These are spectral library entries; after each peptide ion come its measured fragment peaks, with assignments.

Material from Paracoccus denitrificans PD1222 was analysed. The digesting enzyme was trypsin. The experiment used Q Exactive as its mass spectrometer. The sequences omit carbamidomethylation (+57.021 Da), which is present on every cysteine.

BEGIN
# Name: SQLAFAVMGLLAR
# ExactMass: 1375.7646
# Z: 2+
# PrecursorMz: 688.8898
          MZ Relative (%)   Annotation
     101.072            3        Imm-Q
     102.056            1
     105.066           25
     120.081           11        Imm-F
     129.067            2
     136.076            1
     147.113            1
     157.134            6 LA-CO internal
     158.093            1       y1-NH3
     164.035            3
     173.092            1
     175.119           11           y1
     181.061           12
     183.078            3
     185.129            6  LA internal
     188.103            3           a2
     191.118            1 AF-CO internal
     198.087            2       b2-H2O
     199.072           10       b2-NH3
     215.139            1
     216.098          100           b2
     219.113            5  AF internal
     242.150            2  QL internal
     246.156            5           y2
     284.162            1
     287.136            1
     290.149            3 AFA internal
     301.188            1           a3
     311.172            3       b3-H2O
     312.157            3       b3-NH3
     313.189            1 QLA internal
     329.182           37           b3
     332.197            3 LAF internal
     341.180            2
     355.197            2
     359.242            5           y3
     365.183            1
     382.208            4       b4-H2O
     383.192            4       b4-NH3
     400.221           11           b4
     403.235            2 LAFA internal
     458.236            1
     472.326            3           y4
     502.265            1
     529.275            1       b5-H2O
     529.346           15           y5
     543.312            1
     547.289            3           b5
     588.334            1
     600.313            1       b6-H2O
     618.328            3           b6
     660.387           20           y6
     717.378            3
     759.325            1
     759.455           23           y7
     761.452            1
     830.491           36           y8
     977.562           45           y9
    1048.598           38          y10
    1161.441            1
    1161.682           22          y11
END
Confidence in the match: high, 99%

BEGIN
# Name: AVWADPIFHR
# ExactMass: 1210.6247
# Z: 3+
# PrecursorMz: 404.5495
          MZ Relative (%)   Annotation
      84.045            4
      84.082            4
      86.097           61      Imm-L/I
      87.056           10
      93.081            3
      97.146            3
     102.056            9
     110.072           12        Imm-H
     120.081           27        Imm-F
     127.087            4
     129.103            9
     130.065           22
     132.081           14
     133.061            4
     141.103            5
     143.118          100           a2
     146.686            3
     158.097            5
     159.092           66        Imm-W
     170.060           14
     171.113           17           b2
     175.119           26           y1
     183.150           16 PI-CO internal
     187.087            4
     211.145            5  PI internal
     213.103            4
     230.129           16         y3++
     241.096            4
     258.123            4  WA internal
     310.122            3
     312.181            5           y2
     335.195           21         y5++
     338.114            5
     349.133            3
     356.125           14
     373.152            4 WAD internal
     452.246            4
     459.246           31           y3
     472.327            3
     512.754            4     y8-NH3++
     572.333            6           y4
     669.383           54           y5
     694.353            5
     784.410           11           y6
     855.447            4           y7
END
Confidence in the match: high, 99%

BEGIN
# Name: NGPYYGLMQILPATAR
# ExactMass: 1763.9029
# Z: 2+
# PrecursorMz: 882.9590
          MZ Relative (%)   Annotation
     136.076           17        Imm-Y
     155.082            5  GP internal
     159.093           22
     169.097            5  PA internal
     173.092            6  AT internal
     175.119           21           y1
     216.099            8
     227.371            7
     233.129           19 PY-CO internal
     246.093            5
     246.156            5           y2
     252.100           13       b3-NH3
     261.123            8  PY internal
     269.125           21           b3
     289.134            7
     306.161           31
     317.128            7
     318.146            5 GPY internal
     334.156           22
     360.171            5
     366.097           10
     377.145            9
     387.167           22
     398.132            6
     404.193            8
     405.193           17
     415.162           18       b4-NH3
     478.195            8
     515.294           95           y5
     531.221            8
     549.229            8
     550.227            8
     560.317            5
     578.227            5       b5-NH3
     628.380           35           y6
     741.464           24           y7
     748.333            6       b7-NH3
     869.524           42           y8
    1000.556           51           y9
    1112.601            7
    1113.645           17          y10
    1170.668          100          y11
    1246.653            6
    1333.725           35          y12
    1497.806            6
END
Confidence in the match: high, 99%

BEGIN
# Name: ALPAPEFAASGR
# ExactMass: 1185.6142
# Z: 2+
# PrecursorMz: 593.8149
          MZ Relative (%)   Annotation
      84.045            2    Imm-E-H2O
      84.082            7
      86.097          100      Imm-L/I
      91.058            6
     102.056            3        Imm-E
     107.050            2
     110.072            5
     112.087            2    Imm-R-NH3
     115.087            2
     120.081            6        Imm-F
     129.103            9
     130.087            2
     136.076           26
     141.102           33 PA-CO internal
     143.118            2
     147.113            6
     157.134           28           a2
     167.055            2
     169.097           37  PA internal
     175.119           21           y1
     185.129           12           b2
     187.108           25
     187.144            2
     199.108            9 PE-CO internal
     199.181           64
     216.099            2 ASG internal
     226.119            2
     227.103           20  PE internal
     227.176           21
     232.142            2           y2
     239.095            8
     240.134            2
     244.166            4
     249.160            2
     265.118            9
     282.181            6           b3
     285.010           13
     290.146           22
     293.113           13
     299.062            5
     353.217            4           b4
     355.070           31
     374.172            2 PEF internal
     390.208            7           y4
     392.183            2
     405.173            2
     408.704            2     y8-H2O++
     417.709           60         y8++
     445.209            2 APEF internal
     453.230            5         y9++
     461.246           10           y5
     501.755            5        y10++
     507.282            2
     516.244            2 PEFAA internal
     568.238            8
     608.316           24           y6
     667.305           17
     737.354           10           y7
     796.349           14
     834.412           54           y8
     905.452            9           y9
     959.411           40
    1002.503           23          y10
    1072.488            2
END
Confidence in the match: high, 99%